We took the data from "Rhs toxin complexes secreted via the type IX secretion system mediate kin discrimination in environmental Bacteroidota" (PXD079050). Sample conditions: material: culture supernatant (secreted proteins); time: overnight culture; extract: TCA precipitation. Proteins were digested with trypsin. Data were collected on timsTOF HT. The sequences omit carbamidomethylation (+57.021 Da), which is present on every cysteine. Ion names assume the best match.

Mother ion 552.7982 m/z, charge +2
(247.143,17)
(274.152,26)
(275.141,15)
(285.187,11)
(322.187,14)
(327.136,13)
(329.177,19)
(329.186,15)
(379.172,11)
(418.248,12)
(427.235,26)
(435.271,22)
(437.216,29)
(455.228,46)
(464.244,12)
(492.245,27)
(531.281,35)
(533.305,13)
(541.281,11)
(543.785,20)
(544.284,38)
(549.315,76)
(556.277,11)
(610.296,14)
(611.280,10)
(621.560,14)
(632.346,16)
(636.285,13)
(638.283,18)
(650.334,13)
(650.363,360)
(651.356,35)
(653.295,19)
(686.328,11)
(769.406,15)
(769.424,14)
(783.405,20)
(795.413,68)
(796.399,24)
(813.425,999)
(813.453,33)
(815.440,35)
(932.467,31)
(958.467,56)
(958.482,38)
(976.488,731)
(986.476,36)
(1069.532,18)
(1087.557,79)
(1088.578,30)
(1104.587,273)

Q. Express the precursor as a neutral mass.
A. 1103.582 Da. Working: subtract the proton mass 1.00728 from the m/z, then multiply by 2.

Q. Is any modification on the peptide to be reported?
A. No, there is none to report.

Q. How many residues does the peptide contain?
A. 8 amino acid residues.

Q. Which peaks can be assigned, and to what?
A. 322.187: y(2) +FR; 435.271: y(3) +L; 549.315: y(4) +N; 650.363: y(5) +T; 813.425: y(6) +Y; 976.488: y(7) +Y; 455.228: b(3) +KYY; 556.277: b(4) +T; 783.405: b(6) +NL; 418.248: y(3)-NH3; 632.346: y(5)-H2O; 795.413: y(6)-H2O; 796.399: y(6)-NH3; 958.482: y(7)-H2O; 274.152: b(2)-H2O; 275.141: b(2)-NH3; 437.216: b(3)-H2O; 653.295: b(5)-NH3; 427.235: a(3); 543.785: precursor-H2O++; 544.284: precursor-NH3++; 1104.587: precursor; 327.136: int(YY); 492.245: int(YTNL)

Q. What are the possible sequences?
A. KYYTNLFR
Confidence: almost certain, 99%